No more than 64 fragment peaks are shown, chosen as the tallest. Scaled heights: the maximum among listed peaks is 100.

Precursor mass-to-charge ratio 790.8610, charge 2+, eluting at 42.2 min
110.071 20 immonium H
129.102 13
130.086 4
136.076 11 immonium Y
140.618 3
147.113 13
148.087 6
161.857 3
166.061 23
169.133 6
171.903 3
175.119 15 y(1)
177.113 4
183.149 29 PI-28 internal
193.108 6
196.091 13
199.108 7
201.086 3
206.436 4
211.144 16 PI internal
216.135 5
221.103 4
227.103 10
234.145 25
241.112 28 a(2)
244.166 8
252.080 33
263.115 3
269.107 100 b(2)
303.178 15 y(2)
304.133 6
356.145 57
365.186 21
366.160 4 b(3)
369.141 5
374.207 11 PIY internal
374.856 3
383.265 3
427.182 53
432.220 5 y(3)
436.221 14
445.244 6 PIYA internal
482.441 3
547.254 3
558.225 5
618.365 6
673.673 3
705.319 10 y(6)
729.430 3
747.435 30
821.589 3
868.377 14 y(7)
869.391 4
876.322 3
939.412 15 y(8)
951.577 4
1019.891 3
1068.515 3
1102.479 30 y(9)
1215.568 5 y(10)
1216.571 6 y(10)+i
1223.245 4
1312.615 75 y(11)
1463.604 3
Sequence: MHPIYAYGSEEQR
Match confidence: 99%
Modified residues: none; Molecular formula: C69H101N19O22S; Calculated monoisotopic mass: 1579.7089 Da; Precursor error: -0.9 ppm; Share of listed intensity explained: 49%; Cleavages seen: 9 of 12; Protein match: Glutaryl-CoA dehydrogenase, mitochondrial (GCDH, Q92947); Position in protein: 149-161; Measured neutral mass: 1579.707 Da

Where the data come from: Sample origin: Homo sapiens. Experimental condition: clinical group: histologically normal; time: adult; material: liver; extract: basic reversed-phase peptide fractionation; method: basic reversed-phase fractionation, LTQ Orbitrap Elite; fraction: 21. The fragmentation method was HCD.